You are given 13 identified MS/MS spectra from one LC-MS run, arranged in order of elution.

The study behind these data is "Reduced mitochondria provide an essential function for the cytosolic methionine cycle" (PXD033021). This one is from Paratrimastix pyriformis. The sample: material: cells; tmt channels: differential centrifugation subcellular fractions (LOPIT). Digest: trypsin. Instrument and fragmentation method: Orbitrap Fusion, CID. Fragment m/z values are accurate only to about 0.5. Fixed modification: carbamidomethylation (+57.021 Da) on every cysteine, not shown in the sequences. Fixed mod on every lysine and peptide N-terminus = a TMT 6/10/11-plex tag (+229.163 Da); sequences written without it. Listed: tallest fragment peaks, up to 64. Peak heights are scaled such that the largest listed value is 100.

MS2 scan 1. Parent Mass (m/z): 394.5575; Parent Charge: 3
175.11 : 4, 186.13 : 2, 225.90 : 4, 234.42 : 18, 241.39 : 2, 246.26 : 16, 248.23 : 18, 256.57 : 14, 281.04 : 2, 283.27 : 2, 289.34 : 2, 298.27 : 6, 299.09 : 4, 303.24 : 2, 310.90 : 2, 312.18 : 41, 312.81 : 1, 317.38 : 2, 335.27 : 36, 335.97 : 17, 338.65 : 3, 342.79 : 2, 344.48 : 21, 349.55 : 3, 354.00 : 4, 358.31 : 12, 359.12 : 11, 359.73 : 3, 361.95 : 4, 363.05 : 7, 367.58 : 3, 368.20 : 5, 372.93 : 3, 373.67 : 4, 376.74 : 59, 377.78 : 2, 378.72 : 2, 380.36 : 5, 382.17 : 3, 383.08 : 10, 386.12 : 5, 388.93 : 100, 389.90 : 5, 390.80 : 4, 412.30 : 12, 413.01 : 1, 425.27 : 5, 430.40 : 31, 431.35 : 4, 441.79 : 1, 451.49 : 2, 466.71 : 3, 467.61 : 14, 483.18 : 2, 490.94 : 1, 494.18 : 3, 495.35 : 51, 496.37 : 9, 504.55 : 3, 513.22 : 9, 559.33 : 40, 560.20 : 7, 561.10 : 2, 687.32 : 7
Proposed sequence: QHQEAIAR
Estimated confidence: 99%
Theoretical neutral mass: 1180.6516 Da | Explained intensity: 68% | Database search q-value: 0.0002
Labelled peaks:
ion	m/z
y1	175.11
y2	246.26
y4	430.40
y5	559.33
y6++	344.48
b1	358.31
b2	495.35
b2++	248.23
b3++	312.18
b4++	376.74
b5++	412.30
y6-H2O++	335.27
prec-H2O+++	388.93
y4 iso1	431.35
b2 iso1	496.37
y5 iso1	560.20

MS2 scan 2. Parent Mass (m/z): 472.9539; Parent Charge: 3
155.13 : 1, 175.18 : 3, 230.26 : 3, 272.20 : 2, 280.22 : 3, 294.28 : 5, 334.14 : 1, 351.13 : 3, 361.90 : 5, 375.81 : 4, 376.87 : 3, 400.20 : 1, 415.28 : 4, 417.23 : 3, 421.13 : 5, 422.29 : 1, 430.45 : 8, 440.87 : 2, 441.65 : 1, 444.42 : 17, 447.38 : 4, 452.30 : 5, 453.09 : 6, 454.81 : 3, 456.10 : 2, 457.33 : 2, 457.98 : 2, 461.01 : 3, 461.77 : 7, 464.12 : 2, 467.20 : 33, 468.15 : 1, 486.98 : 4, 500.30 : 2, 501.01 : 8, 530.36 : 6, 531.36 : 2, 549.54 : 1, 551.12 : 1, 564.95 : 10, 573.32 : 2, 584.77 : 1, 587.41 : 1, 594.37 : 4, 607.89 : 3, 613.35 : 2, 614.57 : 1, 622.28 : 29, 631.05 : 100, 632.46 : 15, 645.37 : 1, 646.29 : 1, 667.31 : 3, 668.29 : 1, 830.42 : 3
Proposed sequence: KYHIQNR
Estimated confidence: 99%
Theoretical neutral mass: 1415.8403 Da | Explained intensity: 36% | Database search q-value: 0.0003
Labelled peaks:
ion	m/z
y1	175.18
y3	417.23
y4	530.36
y5	667.31
y6	830.42
b1++	294.28
b2++	375.81
b3++	444.42
b4++	501.01
b5++	564.95
b6++	622.28
prec-H2O+++	467.20
y4 iso1	531.36
y5 iso1	668.29

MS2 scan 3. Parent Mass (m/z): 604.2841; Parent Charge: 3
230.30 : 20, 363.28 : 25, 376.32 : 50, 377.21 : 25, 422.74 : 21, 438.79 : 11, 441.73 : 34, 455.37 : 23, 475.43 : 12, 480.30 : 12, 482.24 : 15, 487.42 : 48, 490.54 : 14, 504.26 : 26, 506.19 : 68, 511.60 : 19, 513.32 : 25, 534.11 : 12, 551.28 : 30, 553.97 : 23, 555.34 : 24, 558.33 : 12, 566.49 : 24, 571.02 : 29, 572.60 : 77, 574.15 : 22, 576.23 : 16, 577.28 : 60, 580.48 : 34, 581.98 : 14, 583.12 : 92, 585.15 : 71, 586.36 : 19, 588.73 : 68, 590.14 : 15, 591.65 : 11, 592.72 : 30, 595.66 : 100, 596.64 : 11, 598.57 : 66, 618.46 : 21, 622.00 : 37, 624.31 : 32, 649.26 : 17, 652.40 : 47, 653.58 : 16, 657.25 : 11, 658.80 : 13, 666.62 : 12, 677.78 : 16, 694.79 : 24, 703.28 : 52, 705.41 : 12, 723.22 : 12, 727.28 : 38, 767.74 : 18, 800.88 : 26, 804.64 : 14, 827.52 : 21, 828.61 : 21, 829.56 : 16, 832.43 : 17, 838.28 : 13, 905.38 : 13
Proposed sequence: M[+15.9949]GHSGEEWTATFGR
Estimated confidence: 99%
Theoretical neutral mass: 1809.8307 Da | Explained intensity: 22% | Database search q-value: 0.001
Labelled peaks:
ion	m/z
y4	480.30
y5	551.28
y6	652.40
y7	838.28
y10++	577.28
b6++	422.74
b7++	487.42
b8++	580.48
b10++	666.62
b9-H2O++	622.00
prec-H2O+++	598.57
y6 iso1	653.58

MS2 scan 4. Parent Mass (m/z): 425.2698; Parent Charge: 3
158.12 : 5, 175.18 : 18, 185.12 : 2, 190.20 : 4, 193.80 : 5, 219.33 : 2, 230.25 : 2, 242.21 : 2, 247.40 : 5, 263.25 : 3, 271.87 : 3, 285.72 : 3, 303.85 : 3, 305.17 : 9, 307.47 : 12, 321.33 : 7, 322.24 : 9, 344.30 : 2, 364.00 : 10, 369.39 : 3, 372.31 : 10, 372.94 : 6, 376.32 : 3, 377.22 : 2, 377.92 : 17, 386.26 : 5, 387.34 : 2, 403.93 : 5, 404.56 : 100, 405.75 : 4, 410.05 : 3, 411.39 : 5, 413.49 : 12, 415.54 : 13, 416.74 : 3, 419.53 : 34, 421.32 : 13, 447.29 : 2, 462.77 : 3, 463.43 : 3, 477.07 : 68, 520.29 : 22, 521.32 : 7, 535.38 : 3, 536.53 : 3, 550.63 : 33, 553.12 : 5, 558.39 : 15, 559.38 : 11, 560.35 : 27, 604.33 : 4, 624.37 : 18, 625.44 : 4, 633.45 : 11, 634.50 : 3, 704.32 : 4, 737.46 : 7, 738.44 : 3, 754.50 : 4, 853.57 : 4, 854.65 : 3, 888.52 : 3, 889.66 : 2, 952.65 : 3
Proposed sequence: RPSALVVFR
Estimated confidence: 99%
Theoretical neutral mass: 1272.7869 Da | Explained intensity: 49% | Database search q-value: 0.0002
Labelled peaks:
ion	m/z
y1	175.18
y2	322.24
y3	421.32
y4	520.29
y5	633.45
y8	888.52
b1	386.26
b2++	242.21
b3++	285.72
b4++	321.33
b5	754.50
b5++	377.92
b6	853.57
b7	952.65
b7++	477.07
b8++	550.63
y1-NH3	158.12
y2-NH3	305.17
b4-NH3	624.37
prec-H2O+++	419.53
y4 iso1	521.32
b4-NH3 iso1	625.44
y5 iso1	634.50
b6 iso1	854.65
y8 iso1	889.66

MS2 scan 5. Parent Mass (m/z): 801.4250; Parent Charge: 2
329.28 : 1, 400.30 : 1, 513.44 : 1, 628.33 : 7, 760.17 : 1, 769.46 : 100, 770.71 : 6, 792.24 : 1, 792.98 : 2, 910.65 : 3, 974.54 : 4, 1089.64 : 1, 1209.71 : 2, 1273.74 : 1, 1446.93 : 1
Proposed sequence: VALDSTTYTVM[+15.9949]R
Estimated confidence: 90%
Theoretical neutral mass: 1600.8333 Da | Explained intensity: 81% | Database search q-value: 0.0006
Labelled peaks:
ion	m/z
y8	974.54
b1	329.28
b2	400.30
b3	513.44
y6-NH3	769.46

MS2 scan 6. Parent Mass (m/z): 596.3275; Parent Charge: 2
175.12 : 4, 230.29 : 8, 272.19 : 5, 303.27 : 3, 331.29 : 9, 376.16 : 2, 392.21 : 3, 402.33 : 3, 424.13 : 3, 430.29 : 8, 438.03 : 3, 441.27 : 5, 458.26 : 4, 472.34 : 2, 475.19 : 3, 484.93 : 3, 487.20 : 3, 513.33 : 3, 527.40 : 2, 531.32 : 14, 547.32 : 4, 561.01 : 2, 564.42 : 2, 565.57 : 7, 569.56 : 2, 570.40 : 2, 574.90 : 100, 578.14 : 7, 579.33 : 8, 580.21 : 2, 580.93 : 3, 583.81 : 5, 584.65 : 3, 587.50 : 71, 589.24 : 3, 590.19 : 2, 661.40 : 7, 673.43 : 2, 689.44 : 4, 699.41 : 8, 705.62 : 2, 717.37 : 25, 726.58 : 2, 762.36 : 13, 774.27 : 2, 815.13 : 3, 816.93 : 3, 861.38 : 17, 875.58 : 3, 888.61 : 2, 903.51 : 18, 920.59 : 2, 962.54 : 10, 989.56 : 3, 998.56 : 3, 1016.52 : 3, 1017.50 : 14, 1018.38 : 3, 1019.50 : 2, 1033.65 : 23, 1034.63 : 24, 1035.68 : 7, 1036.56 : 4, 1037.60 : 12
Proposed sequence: TVTWWNR
Estimated confidence: 99%
Theoretical neutral mass: 1190.6399 Da | Explained intensity: 44% | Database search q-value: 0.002
Labelled peaks:
ion	m/z
y1	175.12
y3	475.19
y4	661.40
y5	762.36
y6	861.38
b2	430.29
b3	531.32
b4	717.37
b5	903.51
b6	1017.50
y2-NH3	272.19
y3-NH3	458.26
b3-H2O	513.33
b4-H2O	699.41
a1	303.27
a2	402.33
a4	689.44
a6	989.56
b1 or y4++	331.29
prec-H2O++	587.50
b6 iso1	1018.38

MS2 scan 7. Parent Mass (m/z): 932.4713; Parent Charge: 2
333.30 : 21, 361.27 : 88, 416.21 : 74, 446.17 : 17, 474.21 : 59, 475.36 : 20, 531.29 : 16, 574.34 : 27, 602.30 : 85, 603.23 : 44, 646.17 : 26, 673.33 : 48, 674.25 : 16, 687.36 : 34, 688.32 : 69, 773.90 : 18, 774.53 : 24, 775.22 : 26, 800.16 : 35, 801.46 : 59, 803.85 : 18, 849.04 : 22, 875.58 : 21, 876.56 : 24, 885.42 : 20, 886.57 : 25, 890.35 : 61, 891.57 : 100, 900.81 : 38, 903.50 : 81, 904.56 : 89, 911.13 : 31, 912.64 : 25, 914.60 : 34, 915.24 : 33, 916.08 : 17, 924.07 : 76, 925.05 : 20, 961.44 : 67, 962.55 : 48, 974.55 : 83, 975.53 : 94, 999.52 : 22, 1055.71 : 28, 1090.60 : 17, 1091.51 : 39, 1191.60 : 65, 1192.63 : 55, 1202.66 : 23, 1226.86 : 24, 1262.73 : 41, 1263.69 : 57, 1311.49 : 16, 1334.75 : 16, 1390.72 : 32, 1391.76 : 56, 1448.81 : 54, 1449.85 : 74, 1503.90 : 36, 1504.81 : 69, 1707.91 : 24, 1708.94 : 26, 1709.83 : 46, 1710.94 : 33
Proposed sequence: MLQATEAPMMDQLR
Estimated confidence: 99%
Theoretical neutral mass: 1862.9256 Da | Explained intensity: 47% | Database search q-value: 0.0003
Labelled peaks:
ion	m/z
y3	416.21
y4	531.29
y7	890.35
y8	961.44
y9	1090.60
y10	1191.60
y11	1262.73
y12	1390.72
y13	1503.90
b1	361.27
b2	474.21
b3	602.30
b4	673.33
b5	774.53
b6	903.50
b7	974.55
b9	1202.66
b11	1448.81
b6-H2O	885.42
b6-NH3	886.57
a1	333.30
a3	574.34
a6	875.58
a2 or y7++	446.17
b2 iso1	475.36
b3 iso1	603.23
b4 iso1	674.25
y8 iso1	962.55
y10 iso1	1192.63

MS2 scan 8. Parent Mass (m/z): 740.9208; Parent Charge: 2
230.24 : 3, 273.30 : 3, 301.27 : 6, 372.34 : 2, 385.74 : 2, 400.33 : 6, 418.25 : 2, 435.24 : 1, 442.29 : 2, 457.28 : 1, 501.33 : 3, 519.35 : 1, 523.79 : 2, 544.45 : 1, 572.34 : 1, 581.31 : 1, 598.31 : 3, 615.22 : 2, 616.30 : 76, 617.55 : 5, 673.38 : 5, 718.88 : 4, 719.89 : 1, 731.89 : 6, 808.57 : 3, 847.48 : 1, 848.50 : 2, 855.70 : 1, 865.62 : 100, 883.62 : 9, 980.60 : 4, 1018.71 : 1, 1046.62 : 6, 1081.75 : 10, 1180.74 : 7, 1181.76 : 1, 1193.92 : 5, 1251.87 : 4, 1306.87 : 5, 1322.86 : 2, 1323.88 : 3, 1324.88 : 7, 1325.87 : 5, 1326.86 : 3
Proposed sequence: AVTDGPLYFIR
Estimated confidence: 99%
Theoretical neutral mass: 1479.8289 Da | Explained intensity: 81% | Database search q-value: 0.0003
Labelled peaks:
ion	m/z
y6	808.57
y7	865.62
y8	980.60
y9	1081.75
y10	1180.74
b1	301.27
b2	400.33
b3	501.33
b4	616.30
b5	673.38
b7	883.62
b8	1046.62
b9	1193.92
b10	1306.87
y7-NH3	848.50
a1	273.30
a2	372.34
prec-H2O++	731.89
y10 iso1	1181.76

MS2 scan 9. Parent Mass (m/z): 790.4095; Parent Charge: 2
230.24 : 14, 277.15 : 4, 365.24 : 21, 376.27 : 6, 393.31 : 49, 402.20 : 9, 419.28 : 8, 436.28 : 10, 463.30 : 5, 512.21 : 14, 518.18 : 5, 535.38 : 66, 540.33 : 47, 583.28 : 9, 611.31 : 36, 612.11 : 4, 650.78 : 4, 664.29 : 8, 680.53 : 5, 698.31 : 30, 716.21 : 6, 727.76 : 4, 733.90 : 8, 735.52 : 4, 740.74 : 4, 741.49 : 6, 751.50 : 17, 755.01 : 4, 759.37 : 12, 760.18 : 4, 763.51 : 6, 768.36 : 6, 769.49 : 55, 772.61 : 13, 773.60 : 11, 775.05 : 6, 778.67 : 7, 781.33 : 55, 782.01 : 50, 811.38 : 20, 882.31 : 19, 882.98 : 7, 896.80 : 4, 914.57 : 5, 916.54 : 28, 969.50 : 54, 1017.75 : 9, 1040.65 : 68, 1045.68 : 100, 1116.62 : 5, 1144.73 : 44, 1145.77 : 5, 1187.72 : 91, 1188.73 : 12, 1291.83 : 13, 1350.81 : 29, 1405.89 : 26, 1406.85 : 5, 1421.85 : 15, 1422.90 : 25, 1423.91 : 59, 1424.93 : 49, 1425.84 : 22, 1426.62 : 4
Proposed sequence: YFASAFEVFNR
Estimated confidence: 99%
Theoretical neutral mass: 1578.8034 Da | Explained intensity: 69% | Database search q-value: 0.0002
Labelled peaks:
ion	m/z
y3	436.28
y4	535.38
y5	664.29
y6	811.38
y7	882.31
y8	969.50
y9	1040.65
y10	1187.72
b1	393.31
b2	540.33
b3	611.31
b4	698.31
b5	769.49
b6	916.54
b7	1045.68
b8	1144.73
b9	1291.83
b10	1405.89
y3-NH3	419.28
b4-H2O	680.53
b5-H2O	751.50
a1	365.24
a3	583.28
a5	741.49
a8	1116.62
a2 or y9-H2O++	512.21
prec-H2O++	781.33
b8 iso1	1145.77
y10 iso1	1188.73
b10 iso1	1406.85

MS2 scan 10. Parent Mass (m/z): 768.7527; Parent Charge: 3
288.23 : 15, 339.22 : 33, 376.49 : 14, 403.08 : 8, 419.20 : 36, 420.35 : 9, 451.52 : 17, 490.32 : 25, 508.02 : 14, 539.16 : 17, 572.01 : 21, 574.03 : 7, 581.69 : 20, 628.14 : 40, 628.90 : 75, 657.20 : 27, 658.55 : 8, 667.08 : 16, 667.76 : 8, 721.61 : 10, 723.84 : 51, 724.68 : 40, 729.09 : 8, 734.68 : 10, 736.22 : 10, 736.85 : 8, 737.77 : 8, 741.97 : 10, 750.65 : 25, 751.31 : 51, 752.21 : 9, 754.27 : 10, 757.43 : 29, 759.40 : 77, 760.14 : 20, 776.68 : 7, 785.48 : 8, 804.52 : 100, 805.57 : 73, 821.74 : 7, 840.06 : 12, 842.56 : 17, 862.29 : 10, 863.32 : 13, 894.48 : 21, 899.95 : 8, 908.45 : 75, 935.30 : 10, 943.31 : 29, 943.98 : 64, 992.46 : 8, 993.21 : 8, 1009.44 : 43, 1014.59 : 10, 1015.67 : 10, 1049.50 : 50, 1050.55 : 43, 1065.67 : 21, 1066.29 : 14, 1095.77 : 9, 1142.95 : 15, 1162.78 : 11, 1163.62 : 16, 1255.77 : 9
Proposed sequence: ASVGLFPLQLGEQNMAMLR
Estimated confidence: 99%
Theoretical neutral mass: 2303.2333 Da | Explained intensity: 47% | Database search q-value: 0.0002
Labelled peaks:
ion	m/z
y2	288.23
y3	419.20
y4	490.32
y7	863.32
y8	992.46
y9	1049.50
y10++	581.69
y13++	751.31
b6	804.52
b8	1014.59
b8++	508.02
b9++	572.01
b10	1255.77
b10++	628.14
b11++	657.20
b12++	721.61
b13++	785.48
b14++	842.56
b15++	908.45
b16++	943.98
b17++	1009.44
b18++	1065.67
y13-H2O++	741.97
b13-H2O++	776.68
y3 iso1	420.35

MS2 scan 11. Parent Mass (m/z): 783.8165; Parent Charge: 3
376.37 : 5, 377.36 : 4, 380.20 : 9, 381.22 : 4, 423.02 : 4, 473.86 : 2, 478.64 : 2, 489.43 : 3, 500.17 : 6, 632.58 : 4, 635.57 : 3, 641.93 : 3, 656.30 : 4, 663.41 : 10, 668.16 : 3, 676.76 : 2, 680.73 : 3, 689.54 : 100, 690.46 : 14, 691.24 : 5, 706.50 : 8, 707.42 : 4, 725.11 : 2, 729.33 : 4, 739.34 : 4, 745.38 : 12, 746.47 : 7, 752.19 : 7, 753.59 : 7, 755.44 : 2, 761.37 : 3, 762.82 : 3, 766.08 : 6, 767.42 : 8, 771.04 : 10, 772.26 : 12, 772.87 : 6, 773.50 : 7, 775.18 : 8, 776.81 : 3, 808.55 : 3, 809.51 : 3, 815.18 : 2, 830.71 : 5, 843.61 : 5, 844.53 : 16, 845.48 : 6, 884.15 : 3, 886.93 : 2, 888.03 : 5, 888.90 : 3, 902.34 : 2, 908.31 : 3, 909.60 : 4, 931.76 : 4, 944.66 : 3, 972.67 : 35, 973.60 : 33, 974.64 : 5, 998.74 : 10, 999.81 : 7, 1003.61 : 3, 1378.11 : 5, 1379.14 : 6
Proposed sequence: FAALLVQPPGQPLVEALK
Estimated confidence: 99%
Theoretical neutral mass: 2348.4237 Da | Explained intensity: 44% | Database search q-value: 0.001
Labelled peaks:
ion	m/z
y1	376.37
y2	489.43
y4	689.54
y7	998.74
y12++	753.59
b6	844.53
b7	972.67
b12++	725.11
b5 or y12-NH3++	745.38
y4 iso1	690.46
b6 iso1	845.48
y7 iso1	999.81

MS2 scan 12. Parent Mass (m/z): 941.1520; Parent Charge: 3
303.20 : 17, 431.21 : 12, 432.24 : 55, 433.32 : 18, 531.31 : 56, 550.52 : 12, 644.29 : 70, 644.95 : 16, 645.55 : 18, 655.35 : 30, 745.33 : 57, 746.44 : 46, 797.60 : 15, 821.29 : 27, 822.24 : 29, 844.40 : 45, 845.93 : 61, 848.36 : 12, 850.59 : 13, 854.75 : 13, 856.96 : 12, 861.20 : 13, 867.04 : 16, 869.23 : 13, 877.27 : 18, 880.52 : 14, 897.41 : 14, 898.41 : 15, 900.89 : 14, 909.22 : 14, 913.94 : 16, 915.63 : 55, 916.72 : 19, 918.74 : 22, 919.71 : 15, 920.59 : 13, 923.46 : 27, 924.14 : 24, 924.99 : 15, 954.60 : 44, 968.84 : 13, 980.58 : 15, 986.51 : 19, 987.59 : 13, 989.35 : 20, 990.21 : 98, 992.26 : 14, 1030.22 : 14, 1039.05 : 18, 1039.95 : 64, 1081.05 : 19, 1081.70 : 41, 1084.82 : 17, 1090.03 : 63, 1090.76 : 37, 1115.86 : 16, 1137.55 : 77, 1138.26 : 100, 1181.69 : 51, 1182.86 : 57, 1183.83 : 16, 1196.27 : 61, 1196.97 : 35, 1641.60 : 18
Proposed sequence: TSLLSDM[+15.9949]STPEADLEAAVTLVEQR
Estimated confidence: 90%
Theoretical neutral mass: 2820.4266 Da | Explained intensity: 33% | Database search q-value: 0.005
Labelled peaks:
ion	m/z
y2	303.20
y3	432.24
y5	644.29
y6	745.33
y7	844.40
y8	915.63
y9	986.51
y15++	821.29
b9	1181.69
b13++	797.60
b15++	918.74
b17++	989.35
b18++	1039.05
y8-H2O	897.41
y8-NH3	898.41
b17-H2O++	980.58
b18-H2O++	1030.22
y4 or b3	531.31
y3 iso1	433.32
y8 iso1	916.72
y9 iso1	987.59

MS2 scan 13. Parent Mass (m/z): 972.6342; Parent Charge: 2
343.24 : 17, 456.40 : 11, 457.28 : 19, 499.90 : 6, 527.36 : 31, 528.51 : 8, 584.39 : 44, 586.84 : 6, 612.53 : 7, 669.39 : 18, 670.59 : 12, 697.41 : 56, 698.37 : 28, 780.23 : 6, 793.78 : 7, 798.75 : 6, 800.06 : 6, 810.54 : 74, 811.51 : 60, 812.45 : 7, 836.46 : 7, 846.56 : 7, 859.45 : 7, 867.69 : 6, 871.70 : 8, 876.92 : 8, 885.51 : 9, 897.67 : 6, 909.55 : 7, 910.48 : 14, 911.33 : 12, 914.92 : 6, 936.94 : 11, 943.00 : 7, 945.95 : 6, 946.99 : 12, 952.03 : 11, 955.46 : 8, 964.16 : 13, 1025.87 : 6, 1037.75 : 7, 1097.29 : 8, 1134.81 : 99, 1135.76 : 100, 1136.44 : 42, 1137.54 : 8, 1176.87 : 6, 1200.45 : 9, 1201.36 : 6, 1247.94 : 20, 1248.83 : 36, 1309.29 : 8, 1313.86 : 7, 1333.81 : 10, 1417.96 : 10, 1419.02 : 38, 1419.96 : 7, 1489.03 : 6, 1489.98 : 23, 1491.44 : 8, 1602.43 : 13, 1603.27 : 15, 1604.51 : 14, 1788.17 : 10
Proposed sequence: LLAGLLPGAALLGPLGLR
Estimated confidence: 99%
Theoretical neutral mass: 1943.2498 Da | Explained intensity: 40% | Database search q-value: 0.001
Labelled peaks:
ion	m/z
y6	612.53
y9	909.55
y11	1037.75
y12	1134.81
y13	1247.94
y15	1417.96
y16	1489.03
b1	343.24
b2	456.40
b3	527.36
b4	584.39
b5	697.41
b6	810.54
a5	669.39
b3 iso1	528.51
b5 iso1	698.37